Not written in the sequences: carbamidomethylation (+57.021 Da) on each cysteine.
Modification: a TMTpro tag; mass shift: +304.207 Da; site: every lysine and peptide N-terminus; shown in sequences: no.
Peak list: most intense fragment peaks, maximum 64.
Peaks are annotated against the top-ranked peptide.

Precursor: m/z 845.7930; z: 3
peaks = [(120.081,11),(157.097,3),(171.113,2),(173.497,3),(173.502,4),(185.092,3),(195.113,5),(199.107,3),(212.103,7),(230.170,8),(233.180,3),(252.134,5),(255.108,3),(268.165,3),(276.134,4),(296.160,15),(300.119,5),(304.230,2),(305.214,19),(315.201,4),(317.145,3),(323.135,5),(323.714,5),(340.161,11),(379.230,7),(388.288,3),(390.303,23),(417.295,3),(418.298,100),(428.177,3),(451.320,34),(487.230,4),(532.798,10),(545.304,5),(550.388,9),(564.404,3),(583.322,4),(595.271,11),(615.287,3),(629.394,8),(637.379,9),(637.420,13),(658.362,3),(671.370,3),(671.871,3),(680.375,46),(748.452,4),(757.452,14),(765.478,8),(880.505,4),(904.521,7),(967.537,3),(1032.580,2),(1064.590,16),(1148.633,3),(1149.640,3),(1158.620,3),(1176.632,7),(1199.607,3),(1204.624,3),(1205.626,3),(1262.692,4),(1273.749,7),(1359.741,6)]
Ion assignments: {"451.320": "y1 +K", "550.388": "y2 +V", "637.420": "y3 +S", "765.478": "y4 +Q", "880.505": "y5 +D", "967.537": "y6 +S", "1064.590": "y7 +P", "532.798": "y7++", "583.322": "y8++ +T", "1262.692": "y9 +P", "1359.741": "y10 +P", "680.375": "y10++", "418.298": "b1 +I", "629.394": "b3 +PN", "757.452": "b4 +Q", "904.521": "b5 +F", "1032.580": "b6 +Q", "1176.632": "b8 +GS", "748.452": "y4-NH3", "671.370": "y10-H2O++", "1158.620": "b8-H2O", "390.303": "a1", "1148.633": "a8", "157.097": "int SP-CO", "171.113": "int PT-CO", "185.092": "int SP", "195.113": "int PP", "199.107": "int PT", "212.103": "int PN", "276.134": "int QF", "296.160": "int PPT", "300.119": "int PSD", "340.161": "int PNQ", "428.177": "int PSDQ", "487.230": "int PNQF", "595.271": "int PPTPSD", "615.287": "int PNQFQ", "120.081": "F immonium", "305.214": "cleaved tag", "671.871": "y10-H2O++ isotope", "1149.640": "a8 isotope"}
Top hit: IPNQFQGSPPTPSDQSVK
Match confidence: near certain, 99%
Mods: only the fixed ones | Error: -2.1 ppm | Intensity explained: 82% | Bond coverage: 15 of 17 | Protein's organism: Rattus norvegicus | Neutral mass: 2534.357 Da | Residues the ladder does not order: P2-N3, G7-S8

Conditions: The sample was sourced from Rattus norvegicus. Conditions of this sample: material: whole brain. Peptides were produced with trypsin as the protease. The instrument in this experiment was Orbitrap Fusion; ions were fragmented by HCD.